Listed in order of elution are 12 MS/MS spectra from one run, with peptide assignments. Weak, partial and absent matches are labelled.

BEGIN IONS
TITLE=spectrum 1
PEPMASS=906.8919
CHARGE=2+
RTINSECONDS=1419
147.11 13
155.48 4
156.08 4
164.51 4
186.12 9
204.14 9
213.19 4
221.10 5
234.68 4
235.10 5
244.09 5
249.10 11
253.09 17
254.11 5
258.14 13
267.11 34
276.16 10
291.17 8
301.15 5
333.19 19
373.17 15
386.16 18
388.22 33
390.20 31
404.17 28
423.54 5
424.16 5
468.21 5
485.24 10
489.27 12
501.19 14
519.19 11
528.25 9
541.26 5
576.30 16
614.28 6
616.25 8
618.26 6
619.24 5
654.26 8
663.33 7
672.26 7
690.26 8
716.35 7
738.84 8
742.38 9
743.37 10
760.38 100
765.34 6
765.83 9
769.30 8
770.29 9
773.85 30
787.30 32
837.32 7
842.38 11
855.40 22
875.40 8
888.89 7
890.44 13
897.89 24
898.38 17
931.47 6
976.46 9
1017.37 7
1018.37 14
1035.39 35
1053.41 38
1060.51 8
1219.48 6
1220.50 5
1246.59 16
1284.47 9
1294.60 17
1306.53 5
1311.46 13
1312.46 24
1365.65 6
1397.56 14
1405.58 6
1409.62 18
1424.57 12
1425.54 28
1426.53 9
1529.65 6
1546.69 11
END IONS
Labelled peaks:
760.38	y7
1053.41	b9
1035.39	b9-H2O
267.11	b2
390.20	y3
773.85	y14++
404.17	b3
897.89	parent-H2O++
386.16	b3-H2O
1409.62	y13
1294.60	y12
898.38	parent-NH3++
253.09	internal HN[+0.9840]
576.30	y5
373.17	y3-NH3
501.19	b4-H2O
258.14	y2-H2O
147.11	y1
489.27	y4
249.10	b2-H2O
519.19	b4
1546.69	y14
842.38	y15++
276.16	y2
485.24	internal PSSVN
743.37	y7-NH3
742.38	y7-H2O
976.46	y9
654.26	b12-NH3++
690.26	b6
875.40	y8
672.26	b6-H2O
837.32	b7
663.33	y6
765.34	y14-NH3++
1219.48	b11-H2O
1405.58	b13-H2O
1529.65	y14-NH3
1306.53	b12-H2O
424.16	internal HN[+0.9840]GN
301.15	internal SVN
244.09	internal NE
Plausible peptides:
1. EHHN[+0.9840]GNFTDPSSVNEK | almost certain
Precursor mass error: -1.0 ppm | Matched intensity: 60% | Bonds covered: 14 of 15 | Protein's organism: Homo sapiens | Precursor neutral mass: 1811.769 Da

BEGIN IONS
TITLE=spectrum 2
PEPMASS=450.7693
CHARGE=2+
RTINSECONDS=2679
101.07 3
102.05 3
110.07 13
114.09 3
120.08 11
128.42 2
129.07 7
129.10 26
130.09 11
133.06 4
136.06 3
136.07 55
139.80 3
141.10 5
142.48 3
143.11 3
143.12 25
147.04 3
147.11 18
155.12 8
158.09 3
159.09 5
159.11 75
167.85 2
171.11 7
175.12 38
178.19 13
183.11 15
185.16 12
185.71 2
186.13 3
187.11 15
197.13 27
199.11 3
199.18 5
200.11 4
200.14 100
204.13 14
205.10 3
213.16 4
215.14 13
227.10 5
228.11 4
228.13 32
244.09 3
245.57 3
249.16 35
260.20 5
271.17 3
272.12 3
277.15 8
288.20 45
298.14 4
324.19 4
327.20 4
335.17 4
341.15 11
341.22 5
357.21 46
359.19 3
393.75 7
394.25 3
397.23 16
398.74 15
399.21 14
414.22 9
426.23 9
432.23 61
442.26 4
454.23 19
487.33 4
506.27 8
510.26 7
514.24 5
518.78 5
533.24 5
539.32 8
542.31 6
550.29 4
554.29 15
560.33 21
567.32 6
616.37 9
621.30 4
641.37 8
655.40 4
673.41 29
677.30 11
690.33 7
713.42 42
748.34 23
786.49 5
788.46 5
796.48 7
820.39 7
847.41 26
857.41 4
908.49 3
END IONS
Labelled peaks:
200.14	a2
432.23	y4
228.13	b2
673.41	y6
129.10	y1-H2O
560.33	y5
147.11	y1
187.11	y2-NH3
204.13	y2
130.09	y1-NH3
414.22	y4-H2O
393.75	y7++
786.49	y7
341.22	b3
335.17	y3
442.26	parent-NH3++
324.19	b3-NH3
186.13	y2-H2O
Plausible peptides:
1. NLLKPMGK | almost certain
Precursor mass error: -2.5 ppm | Matched intensity: 29% | Bonds covered: 7 of 7 | Protein's organism: Homo sapiens | Precursor neutral mass: 899.524 Da

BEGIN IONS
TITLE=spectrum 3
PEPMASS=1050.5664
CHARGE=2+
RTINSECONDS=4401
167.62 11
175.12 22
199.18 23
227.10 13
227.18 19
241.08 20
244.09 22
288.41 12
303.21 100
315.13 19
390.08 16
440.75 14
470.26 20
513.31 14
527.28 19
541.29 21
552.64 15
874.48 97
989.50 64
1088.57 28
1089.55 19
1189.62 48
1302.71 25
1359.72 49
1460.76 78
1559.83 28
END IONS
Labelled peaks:
303.21	y2
874.48	y8
1460.76	y14
989.50	y9
1359.72	y13
1189.62	y11
1559.83	y15
1088.57	y10
1302.71	y12
199.18	a2
175.12	y1
244.09	internal QD
541.29	b5
470.26	b4
315.13	internal QDA
227.18	b2
Plausible peptides:
1. LIQDAVTGLTVN[+0.9840]GQITGDKR | almost certain
Precursor mass error: -1.9 ppm | Matched intensity: 81% | Bonds covered: 12 of 19 | Protein's organism: Homo sapiens | Precursor neutral mass: 2099.118 Da

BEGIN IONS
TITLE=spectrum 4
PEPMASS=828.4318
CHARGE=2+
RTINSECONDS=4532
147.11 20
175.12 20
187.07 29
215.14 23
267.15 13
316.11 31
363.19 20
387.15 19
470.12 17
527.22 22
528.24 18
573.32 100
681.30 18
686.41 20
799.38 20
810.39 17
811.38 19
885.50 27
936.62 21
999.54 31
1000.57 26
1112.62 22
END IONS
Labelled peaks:
573.32	y5
316.11	b3
187.07	b2
885.50	y8
215.14	internal LT
686.41	y6
363.19	y3
147.11	y1
387.15	b4
Plausible peptides:
1. DAEARIN[+0.9840]AQLPLTDK | highly likely
Precursor mass error: -2.2 ppm | Matched intensity: 52% | Bonds covered: 8 of 14 | Protein's organism: Homo sapiens | Precursor neutral mass: 1654.849 Da

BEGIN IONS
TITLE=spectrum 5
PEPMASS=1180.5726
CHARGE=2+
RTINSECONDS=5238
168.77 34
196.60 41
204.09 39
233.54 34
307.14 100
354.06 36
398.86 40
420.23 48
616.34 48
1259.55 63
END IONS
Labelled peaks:
307.14	y2
1259.55	b10
420.23	y3
616.34	y5
Plausible peptides:
1. MLEPHSC[+57.0215]QYILGVESPVIC[+57.0215]K | about even
Precursor neutral mass: 2359.131 Da

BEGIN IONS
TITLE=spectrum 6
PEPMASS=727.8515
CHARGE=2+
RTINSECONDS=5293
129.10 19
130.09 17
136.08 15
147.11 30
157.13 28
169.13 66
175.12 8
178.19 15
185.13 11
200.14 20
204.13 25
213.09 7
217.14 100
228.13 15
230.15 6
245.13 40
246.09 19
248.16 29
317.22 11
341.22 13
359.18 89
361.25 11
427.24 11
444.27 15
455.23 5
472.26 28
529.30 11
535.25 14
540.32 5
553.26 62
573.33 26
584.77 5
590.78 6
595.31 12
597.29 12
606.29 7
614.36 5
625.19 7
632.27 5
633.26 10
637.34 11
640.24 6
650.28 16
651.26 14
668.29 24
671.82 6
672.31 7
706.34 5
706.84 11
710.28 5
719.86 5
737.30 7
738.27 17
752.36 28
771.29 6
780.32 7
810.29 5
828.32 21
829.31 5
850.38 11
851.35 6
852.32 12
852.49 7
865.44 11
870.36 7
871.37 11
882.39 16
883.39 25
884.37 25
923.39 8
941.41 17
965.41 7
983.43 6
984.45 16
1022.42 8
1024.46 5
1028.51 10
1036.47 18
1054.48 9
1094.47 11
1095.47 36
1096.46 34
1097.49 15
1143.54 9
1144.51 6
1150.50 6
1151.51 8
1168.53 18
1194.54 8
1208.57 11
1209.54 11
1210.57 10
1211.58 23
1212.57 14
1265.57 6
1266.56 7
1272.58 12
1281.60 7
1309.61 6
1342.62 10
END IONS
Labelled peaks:
217.14	a2
359.18	b3
245.13	b2
147.11	y1
248.16	y2
472.26	b4
573.33	y5
129.10	y1-H2O
130.09	y1-NH3
882.39	b7
444.27	a4
341.22	internal NLI
597.29	y10-NH3++
1094.47	b9
361.25	y3
1210.57	y10
870.36	y7
230.15	y2-H2O
455.23	b4-NH3
Plausible peptides:
1. IMNLIC[+57.0215]DPDLTK with a sodium ion in place of a proton (+21.982 Da); the site is not settled | highly likely
Protein's organism: Homo sapiens | Precursor neutral mass: 1453.688 Da

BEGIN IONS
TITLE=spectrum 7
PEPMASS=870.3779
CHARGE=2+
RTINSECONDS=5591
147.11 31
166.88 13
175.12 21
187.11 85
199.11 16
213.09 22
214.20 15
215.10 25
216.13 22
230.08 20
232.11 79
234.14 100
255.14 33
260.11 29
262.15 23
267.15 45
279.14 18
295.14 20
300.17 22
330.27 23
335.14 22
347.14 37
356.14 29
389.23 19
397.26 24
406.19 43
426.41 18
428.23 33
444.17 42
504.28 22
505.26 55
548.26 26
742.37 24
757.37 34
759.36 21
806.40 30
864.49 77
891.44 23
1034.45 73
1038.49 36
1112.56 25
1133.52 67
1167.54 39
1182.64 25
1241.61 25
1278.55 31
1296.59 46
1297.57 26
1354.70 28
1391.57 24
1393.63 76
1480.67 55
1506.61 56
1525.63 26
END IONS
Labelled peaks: no ion series assigned
Plausible peptides: unassigned
Precursor neutral mass: 1738.741 Da

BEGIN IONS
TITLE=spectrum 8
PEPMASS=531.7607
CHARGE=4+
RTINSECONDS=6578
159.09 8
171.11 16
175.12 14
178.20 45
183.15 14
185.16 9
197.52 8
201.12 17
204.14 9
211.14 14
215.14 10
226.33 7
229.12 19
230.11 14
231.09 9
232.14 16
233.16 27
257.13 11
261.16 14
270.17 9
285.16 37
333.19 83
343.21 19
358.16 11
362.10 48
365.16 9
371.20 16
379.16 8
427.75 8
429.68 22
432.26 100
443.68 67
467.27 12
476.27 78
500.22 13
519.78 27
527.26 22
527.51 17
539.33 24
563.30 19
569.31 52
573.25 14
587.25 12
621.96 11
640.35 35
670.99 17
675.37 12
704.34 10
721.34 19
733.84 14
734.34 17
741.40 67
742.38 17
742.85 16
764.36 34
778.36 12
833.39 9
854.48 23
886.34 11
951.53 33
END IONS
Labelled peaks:
432.26	y4
333.19	y3
476.27	y9++
741.40	y7
569.31	y5
285.16	y5++
640.35	y6
951.53	y9
519.78	y10++
233.16	a2
854.48	y8
527.26	parent-H2O++++
563.30	y11++
229.12	internal VE
201.12	internal TV
670.99	y18+++
527.51	parent-NH3++++
371.20	y7++
232.14	y2
175.12	y1
211.14	internal PL
261.16	b2
183.15	internal PL-CO
467.27	y9-H2O++
675.37	y13-H2O++
886.34	b7
621.96	y17+++
358.16	internal VEE
215.14	internal LT
427.75	y8++
Plausible peptides:
1. LFETVEELSSPLTAHVTGR + a calcium ion in place of two protons (+37.947 Da) (site open) | highly likely
Protein's organism: Homo sapiens | Precursor neutral mass: 2123.014 Da

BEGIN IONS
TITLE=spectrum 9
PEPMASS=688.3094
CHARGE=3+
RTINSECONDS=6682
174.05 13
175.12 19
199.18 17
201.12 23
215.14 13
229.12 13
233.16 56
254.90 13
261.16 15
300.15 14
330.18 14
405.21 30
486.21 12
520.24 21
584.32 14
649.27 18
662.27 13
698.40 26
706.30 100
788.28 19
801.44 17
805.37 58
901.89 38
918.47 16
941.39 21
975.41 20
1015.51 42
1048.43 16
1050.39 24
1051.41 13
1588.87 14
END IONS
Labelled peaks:
706.30	y6
805.37	y7
233.16	a2
1015.51	y9
901.89	y16++
405.21	y3
520.24	y4
975.41	y17++
175.12	y1
649.27	y5
1048.43	b9
261.16	b2
330.18	b3-H2O
Plausible peptides:
1. LFSASEFEDPLVGEDTER, carrying a sodium ion in place of a proton (+21.982 Da) at an undetermined site | highly likely
Protein's organism: Homo sapiens | Precursor neutral mass: 2061.906 Da

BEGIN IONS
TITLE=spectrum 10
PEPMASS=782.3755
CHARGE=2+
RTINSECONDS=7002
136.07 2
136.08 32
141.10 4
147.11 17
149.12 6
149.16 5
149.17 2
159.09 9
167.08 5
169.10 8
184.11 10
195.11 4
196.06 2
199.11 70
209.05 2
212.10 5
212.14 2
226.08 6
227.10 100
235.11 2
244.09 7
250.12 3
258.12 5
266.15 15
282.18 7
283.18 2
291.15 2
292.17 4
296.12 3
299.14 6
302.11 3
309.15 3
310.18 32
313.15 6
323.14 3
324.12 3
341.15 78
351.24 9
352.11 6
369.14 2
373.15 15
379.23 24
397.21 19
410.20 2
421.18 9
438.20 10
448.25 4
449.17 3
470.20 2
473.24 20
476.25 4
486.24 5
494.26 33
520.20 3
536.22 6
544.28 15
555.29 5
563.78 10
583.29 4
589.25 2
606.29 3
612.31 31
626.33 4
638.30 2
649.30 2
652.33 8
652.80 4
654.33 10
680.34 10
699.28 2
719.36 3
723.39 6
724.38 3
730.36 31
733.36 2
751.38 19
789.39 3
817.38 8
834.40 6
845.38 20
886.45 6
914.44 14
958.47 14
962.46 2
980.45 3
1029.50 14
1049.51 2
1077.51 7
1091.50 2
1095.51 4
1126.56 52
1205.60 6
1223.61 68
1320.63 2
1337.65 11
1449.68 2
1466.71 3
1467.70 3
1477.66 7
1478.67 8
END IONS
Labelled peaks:
227.10	b2
341.15	b3
199.11	a2
1223.61	y10
1126.56	y9
494.26	internal PPAID
310.18	y2
136.08	imm Y
730.36	y5
612.31	y10++
379.23	internal PPAI
845.38	y6
473.24	y3
397.21	internal PAID
147.11	y1
544.28	y4
266.15	internal PPA
373.15	internal DWA
958.47	y7
1029.50	y8
1337.65	y11
563.78	y9++
654.33	internal PAIDWA
438.20	b4
184.11	internal NP-CO
680.34	internal PPAIDW
159.09	imm W
169.10	internal PA
282.18	internal PAI
244.09	internal EN
226.08	internal EN-H2O
1205.60	y10-H2O
834.40	b8
536.22	internal DWAY
313.15	a3
258.12	internal WA
212.10	internal NP
486.24	internal AIDW
583.29	internal PAIDW
141.10	internal PA-CO
195.11	internal PP
292.17	y2-H2O
323.14	b3-H2O
606.29	b6
324.12	b3-NH3
302.11	internal DW
309.15	internal NPP
235.11	internal AY
410.20	a4
1449.68	y12-NH3
1320.63	y11-NH3
Plausible peptides:
1. PENPPAIDWAYYK | almost certain
Precursor mass error: -2.6 ppm | Matched intensity: 80% | Bonds covered: 11 of 12 | Protein's organism: Homo sapiens | Precursor neutral mass: 1562.736 Da

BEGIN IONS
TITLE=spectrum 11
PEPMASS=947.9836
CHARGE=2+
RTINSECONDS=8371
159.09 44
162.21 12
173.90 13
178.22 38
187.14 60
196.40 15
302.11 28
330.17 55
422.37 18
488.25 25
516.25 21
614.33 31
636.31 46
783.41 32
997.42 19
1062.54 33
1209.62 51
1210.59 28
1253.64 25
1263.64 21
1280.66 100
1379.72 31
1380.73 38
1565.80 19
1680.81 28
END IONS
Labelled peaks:
1280.66	y11
187.14	a2
330.17	b3
1209.62	y10
159.09	imm W
1380.73	y12 isotope
1062.54	y9
783.41	y13++
614.33	y5
1379.72	y12
1680.81	y14
302.11	internal DW
488.25	a4
1263.64	b11-H2O
516.25	b4
1565.80	y13
Plausible peptides:
1. TIDWVAFAEIIPQNQK, carrying a sodium ion in place of a proton (+21.982 Da) at an undetermined site | about even
Precursor neutral mass: 1893.953 Da

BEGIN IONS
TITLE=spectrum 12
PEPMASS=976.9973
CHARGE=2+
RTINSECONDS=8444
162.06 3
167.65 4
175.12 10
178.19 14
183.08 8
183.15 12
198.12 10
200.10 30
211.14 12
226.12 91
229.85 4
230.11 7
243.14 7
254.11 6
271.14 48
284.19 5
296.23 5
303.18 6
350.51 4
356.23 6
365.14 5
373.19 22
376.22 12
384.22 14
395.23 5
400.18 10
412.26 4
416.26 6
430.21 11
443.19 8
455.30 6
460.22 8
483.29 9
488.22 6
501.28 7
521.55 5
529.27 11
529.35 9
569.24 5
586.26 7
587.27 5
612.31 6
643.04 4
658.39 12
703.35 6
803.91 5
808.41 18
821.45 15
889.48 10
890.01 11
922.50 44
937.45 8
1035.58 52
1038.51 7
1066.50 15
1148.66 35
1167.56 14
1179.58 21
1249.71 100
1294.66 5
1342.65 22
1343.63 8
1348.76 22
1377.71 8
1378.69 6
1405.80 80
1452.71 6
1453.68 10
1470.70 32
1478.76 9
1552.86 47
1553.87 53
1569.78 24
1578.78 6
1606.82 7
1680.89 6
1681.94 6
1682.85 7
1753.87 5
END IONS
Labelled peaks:
271.14	b3
1470.70	y13
200.10	b2
1569.78	y14
1342.65	y12
1179.58	y11
1066.50	y10
1167.56	b10
384.22	b4
1453.68	y13-NH3
1478.76	b13
483.29	b5
183.08	b2-NH3
1377.71	b12
1038.51	b9
243.14	a3
1682.85	y15
230.11	y3-H2O
1606.82	b14
455.30	a5
356.23	a4
1452.71	y13-H2O
254.11	b3-NH3
1753.87	y16
284.19	internal ALV
Plausible peptides:
1. AQALVQYLEEPLTQVAAS + a sodium ion in place of a proton (+21.982 Da) (site open) | highly likely
Protein's organism: Homo sapiens | Precursor neutral mass: 1951.980 Da

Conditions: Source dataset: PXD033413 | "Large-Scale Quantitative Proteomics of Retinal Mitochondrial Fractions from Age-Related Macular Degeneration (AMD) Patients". The sample was obtained from Homo sapiens. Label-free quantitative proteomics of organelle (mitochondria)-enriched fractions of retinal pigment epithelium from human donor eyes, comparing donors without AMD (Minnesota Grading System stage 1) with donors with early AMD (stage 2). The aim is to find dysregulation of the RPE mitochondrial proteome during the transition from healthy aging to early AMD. The enzyme used for digestion was trypsin. Spectrometer: Orbitrap Fusion Lumos.